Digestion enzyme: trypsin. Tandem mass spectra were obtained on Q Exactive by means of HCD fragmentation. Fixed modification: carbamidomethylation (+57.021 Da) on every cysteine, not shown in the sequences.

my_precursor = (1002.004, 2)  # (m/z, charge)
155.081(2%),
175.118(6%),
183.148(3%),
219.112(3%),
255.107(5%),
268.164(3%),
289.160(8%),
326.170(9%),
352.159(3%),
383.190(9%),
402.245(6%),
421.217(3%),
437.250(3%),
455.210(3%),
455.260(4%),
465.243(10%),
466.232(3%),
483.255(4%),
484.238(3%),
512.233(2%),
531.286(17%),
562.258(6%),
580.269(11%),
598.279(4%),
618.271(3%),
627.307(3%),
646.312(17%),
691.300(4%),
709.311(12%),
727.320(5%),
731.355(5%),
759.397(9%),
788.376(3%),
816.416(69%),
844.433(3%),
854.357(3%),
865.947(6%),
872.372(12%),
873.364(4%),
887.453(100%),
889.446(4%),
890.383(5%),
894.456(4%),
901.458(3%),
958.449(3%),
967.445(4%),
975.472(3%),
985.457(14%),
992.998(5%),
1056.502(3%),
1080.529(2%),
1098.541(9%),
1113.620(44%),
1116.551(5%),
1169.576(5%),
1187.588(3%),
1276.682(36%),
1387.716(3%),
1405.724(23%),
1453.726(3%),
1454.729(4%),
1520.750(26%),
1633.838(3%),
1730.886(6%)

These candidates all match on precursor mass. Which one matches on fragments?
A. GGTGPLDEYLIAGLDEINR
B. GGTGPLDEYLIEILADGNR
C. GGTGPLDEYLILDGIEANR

Option A. Tally of matched b and y ions: 22 for A, 16 for B and 16 for C.

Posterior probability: 99%
Fragment ions: 175.118 y1 +R; 289.160 y2 +N; 402.245 y3 +I; 531.286 y4 +E; 646.312 y5 +D; 759.397 y6 +L; 816.416 y7 +G; 887.453 y8 +A; 1113.620 y10 +LI; 1276.682 y11 +Y; 1405.724 y12 +E; 1520.750 y13 +D; 1633.838 y14 +L; 1730.886 y15 +P; 865.947 y15²⁺; 894.456 y16²⁺ +G; 483.255 b6; 598.279 b7 +D; 727.320 b8 +E; 890.383 b9 +Y; 1116.551 b11 +LI; 1187.588 b12 +A; 1387.716 y12-H2O; 255.107 b4-H2O; 352.159 b5-H2O; 465.243 b6-H2O; 580.269 b7-H2O; 709.311 b8-H2O; 872.372 b9-H2O; 985.457 b10-H2O; 1098.541 b11-H2O; 1169.576 b12-H2O; 455.260 a6; 992.998 parent-H2O²⁺; 155.081 int GP; 268.164 int GPL; 326.170 int PLD; 383.190 int GPLD; 455.210 int PLDE; 618.271 int PLDEY; 731.355 int PLDEYL